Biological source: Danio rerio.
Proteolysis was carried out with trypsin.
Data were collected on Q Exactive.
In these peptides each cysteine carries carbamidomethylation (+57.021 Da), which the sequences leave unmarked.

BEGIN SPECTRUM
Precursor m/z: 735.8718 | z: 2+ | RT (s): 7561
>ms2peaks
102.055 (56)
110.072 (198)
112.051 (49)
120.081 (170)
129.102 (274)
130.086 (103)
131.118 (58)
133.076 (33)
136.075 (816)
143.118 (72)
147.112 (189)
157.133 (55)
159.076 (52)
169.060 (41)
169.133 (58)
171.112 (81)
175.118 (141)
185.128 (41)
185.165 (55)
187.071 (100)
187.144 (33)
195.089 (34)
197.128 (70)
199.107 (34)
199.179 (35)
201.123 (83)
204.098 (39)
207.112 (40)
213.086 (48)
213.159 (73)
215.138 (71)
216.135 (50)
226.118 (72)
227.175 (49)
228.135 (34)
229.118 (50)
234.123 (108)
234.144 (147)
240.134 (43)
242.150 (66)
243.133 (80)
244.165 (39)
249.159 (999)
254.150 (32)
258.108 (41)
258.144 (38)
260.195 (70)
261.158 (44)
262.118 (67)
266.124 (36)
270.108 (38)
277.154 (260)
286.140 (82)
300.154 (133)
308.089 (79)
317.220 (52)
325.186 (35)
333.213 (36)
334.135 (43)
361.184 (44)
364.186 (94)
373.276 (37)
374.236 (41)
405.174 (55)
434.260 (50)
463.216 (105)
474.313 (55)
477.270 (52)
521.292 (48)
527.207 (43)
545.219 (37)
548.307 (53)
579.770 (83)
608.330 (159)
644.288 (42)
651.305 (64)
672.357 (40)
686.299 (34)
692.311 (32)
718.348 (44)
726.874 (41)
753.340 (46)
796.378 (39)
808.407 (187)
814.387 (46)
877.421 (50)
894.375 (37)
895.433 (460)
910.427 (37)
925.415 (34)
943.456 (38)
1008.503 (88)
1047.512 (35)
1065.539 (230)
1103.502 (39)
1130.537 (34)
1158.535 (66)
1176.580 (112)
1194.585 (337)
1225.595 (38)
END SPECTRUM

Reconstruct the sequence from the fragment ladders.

The precursor is at m/z 735.8718, its charge is 2+, and its neutral mass is 1469.729 Da.

y-ion ladder, read starting at the C-terminus, from H2O plus a proton (19.018):
y1 147.112: +128.094 = K
y2 234.144: +87.032 = S
y3 333.213: +99.069 = V
y4 434.260: +101.047 = T
y5 521.292: +87.032 = S
y? 808.407: +287.115 = a gap (could be T + W, in either order)
y? 895.433: +87.026 = S
y? 1065.539: +170.106 = a gap (could be A + V, or G + L/I, in either order)
y? 1194.585: +129.046 = E
Last y ion to whole peptide (MH+): 276.15 = a gap (could be L/I + Y, in either order)

Beginning at a proton (1.007), read the b ions from the N-terminus:
b2 277.154: +276.147 = a gap (could be L/I + Y, in either order)
b? 463.216: +186.062 = a gap (could be W, or A + D, or E + G, in either order)

From b 463.216, y 1065.539 and the neutral mass: 57.01 = G
From b 463.216, y 895.433 and the neutral mass: 113.09 = L/I

Sequence with mass gaps: (276.147 Da)EGLS(287.115 Da)STVSK. Any L could be I.

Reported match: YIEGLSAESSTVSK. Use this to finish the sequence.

276.147: YI, 276.147 by calculation
287.115: AES, 287.112 by calculation
Total: 1469.725 Da calculated, 1469.729 Da from the precursor.

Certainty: 99%
Identified fragments:
147.112	y1 +K
234.144	y2 +S
333.213	y3 +V
434.260	y4 +T
521.292	y5 +S
808.407	y8 +AES
895.433	y9 +S
1065.539	y11 +GL
1194.585	y12 +E
277.154	b2 +YI
463.216	b4 +EG
129.102	y1-H2O
130.086	y1-NH3
216.135	y2-H2O
877.421	y9-H2O
1176.580	y12-H2O
249.159	a2
143.118	int GL-CO
159.076	int SA
169.060	int EG-H2O
171.112	int GL
187.071	int EG
201.123	int LS
215.138	int IE-CO
240.134	int GLS-H2O
243.133	int IE
258.144	int GLS
300.154	int IEG
102.055	imm. E
136.075	imm. Y